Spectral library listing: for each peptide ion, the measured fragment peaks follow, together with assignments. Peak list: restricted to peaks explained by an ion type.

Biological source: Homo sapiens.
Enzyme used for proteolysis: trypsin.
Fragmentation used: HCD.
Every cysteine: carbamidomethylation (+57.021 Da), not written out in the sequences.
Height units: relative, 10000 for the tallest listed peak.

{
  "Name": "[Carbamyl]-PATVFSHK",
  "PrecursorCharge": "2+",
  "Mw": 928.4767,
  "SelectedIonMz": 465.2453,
  "ms2": [[120.081,3180,"Imm-F"],[129.102,2364,"y1-18"],[130.086,1403,"y1-17"],[141.066,10000,"b1"],[147.113,2490,"y1"],[173.129,2492,"int TV-28"],[184.108,1157,"a2"],[201.124,966,"int TV"],[212.103,4542,"b2"],[225.098,1770,"int SH"],[266.161,2140,"y2-18"],[284.172,5071,"y2"],[295.140,3174,"b3-18"],[313.151,1390,"b3"],[353.193,1000,"y3-18"],[371.204,3597,"y3"],[372.167,1080,"int FSH"],[518.272,4853,"y4"],[617.341,3204,"y5"],[718.389,6616,"y6"],[771.414,2193,"y7-18"],[789.426,5019,"y7"]]
}
ID confidence: 0.99